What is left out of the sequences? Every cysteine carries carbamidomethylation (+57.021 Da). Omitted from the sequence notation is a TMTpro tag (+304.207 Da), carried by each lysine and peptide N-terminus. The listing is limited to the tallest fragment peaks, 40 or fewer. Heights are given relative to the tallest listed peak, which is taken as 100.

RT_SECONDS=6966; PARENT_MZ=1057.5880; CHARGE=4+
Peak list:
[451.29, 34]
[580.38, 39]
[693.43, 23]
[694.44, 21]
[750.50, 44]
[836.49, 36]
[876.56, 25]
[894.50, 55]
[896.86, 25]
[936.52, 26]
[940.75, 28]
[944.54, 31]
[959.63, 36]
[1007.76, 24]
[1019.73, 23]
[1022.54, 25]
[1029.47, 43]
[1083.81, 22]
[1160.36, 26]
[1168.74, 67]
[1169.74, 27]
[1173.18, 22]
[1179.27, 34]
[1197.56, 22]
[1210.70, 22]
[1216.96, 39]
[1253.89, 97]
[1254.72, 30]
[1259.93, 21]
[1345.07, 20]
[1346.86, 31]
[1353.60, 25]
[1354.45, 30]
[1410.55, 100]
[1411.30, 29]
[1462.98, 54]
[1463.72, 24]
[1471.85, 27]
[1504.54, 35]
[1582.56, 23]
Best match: LELFPVELEKDEDGLGISIIGMGVGADAGLEK [fairly high]
Modifications: only the fixed ones
Chemical formula: C171[13C]21H315N37[15N]6O59S
Calculated mass: 4226.3218 Da
Precursor mass error: +0.3 ppm
Matched intensity: 46%
Taxon: Homo sapiens
Precursor neutral mass: 4226.323 Da
Marked peaks: 451.29 y1, 580.38 y2, 693.43 y3, 750.50 y4, 876.56 a5, 936.52 y6, 1007.76 y7, 1022.54 y19-H2O^2+, 1083.81 b13^2+, 1168.74 b15^2+, 1197.56 b16^2+, 1253.89 b17^2+, 1353.60 b19^2+, 1410.55 b20^2+, 1504.54 b22^2+, 1582.56 b24^2+

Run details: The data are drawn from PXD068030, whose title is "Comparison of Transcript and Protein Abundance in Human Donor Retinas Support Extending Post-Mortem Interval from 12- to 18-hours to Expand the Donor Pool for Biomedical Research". Species: Homo sapiens. Sample details: material: retina (macular punch inferior to fovea); mixed in multiplex: post-mortem interval 12 h and 18 h, 7 donors; fraction: high pH fraction 31% acetonitrile. Proteolytic enzyme: trypsin. Setup: Orbitrap Eclipse, CID. Expect fragment mass errors of up to 0.5 m/z.